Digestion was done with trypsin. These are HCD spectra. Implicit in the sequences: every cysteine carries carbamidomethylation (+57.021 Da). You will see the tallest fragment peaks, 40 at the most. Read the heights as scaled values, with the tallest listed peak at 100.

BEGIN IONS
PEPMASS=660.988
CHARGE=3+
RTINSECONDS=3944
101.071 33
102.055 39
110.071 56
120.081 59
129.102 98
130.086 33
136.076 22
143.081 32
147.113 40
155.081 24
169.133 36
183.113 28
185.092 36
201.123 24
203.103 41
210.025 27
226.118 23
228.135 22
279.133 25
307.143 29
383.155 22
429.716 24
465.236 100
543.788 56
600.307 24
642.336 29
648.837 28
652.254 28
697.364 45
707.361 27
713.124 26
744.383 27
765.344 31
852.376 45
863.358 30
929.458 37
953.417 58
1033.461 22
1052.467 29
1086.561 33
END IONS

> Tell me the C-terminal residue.
Lysine, written K.

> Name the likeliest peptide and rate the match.
* M[+15.9949]RLAQQNAVTSLSEECK, 99%

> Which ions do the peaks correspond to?
101.071 -> immonium Q; 102.055 -> immonium E; 129.102 -> y1-H2O; 130.086 -> y1-NH3; 147.113 -> y1; 307.143 -> y2; 429.716 -> b7^2; 465.236 -> b8^2; 652.254 -> y5; 744.383 -> b6; 765.344 -> y6; 852.376 -> y7; 929.458 -> b8; 953.417 -> y8